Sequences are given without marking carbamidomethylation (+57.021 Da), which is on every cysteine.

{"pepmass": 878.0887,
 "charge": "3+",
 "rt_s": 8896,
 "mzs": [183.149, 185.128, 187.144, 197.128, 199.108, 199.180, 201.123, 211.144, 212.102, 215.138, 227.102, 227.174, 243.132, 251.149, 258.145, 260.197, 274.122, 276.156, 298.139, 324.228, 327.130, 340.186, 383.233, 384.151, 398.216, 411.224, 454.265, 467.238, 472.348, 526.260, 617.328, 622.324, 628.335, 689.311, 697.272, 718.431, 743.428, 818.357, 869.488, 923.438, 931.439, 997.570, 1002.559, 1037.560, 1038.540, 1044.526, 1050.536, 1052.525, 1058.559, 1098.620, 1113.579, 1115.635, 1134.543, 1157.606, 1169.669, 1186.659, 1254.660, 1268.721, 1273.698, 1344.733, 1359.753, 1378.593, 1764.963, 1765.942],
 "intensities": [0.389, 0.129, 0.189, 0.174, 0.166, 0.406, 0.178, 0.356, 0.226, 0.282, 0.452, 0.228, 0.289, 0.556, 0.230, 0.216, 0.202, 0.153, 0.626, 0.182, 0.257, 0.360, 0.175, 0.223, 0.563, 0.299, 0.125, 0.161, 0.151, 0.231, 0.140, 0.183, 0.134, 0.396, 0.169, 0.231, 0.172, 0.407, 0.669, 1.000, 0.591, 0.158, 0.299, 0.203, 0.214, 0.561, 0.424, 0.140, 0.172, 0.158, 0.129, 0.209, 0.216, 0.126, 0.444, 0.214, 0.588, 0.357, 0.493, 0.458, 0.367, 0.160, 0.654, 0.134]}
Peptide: LIGNHSWDPNDEPLLIEYSYEK
Conf.: almost certain
Formula: C120H174N28O39; Calculated mass: 2631.2493 Da; Mass error: -1.9 ppm; Protein: EF-hand domain-containing protein (A0A5K4F245); Measured neutral mass: 2631.244 Da; Order not fixed by the main ion series: G3-S6, W7-D8, P9-N10, D11-E12, S19-Y20, E21-K22
Peak labels:
  276.156 y2
  526.260 y4
  689.311 y5
  818.357 y6
  931.439 y7
  1044.526 y8
  1157.606 y9
  1254.660 y10
  227.174 b2
  622.324 b6
  923.438 b8
  1134.543 b10
  1378.593 b12
  258.145 y2-H2O
  199.180 a2
  324.228 internal-PLL
  327.130 internal-DPN
  340.186 internal-EPL

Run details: This one is from Schistosoma mansoni. Experimental condition: material: male posterior third (back end); time: adult, 45 days after mouse infection; sex: male. Cleaved with trypsin.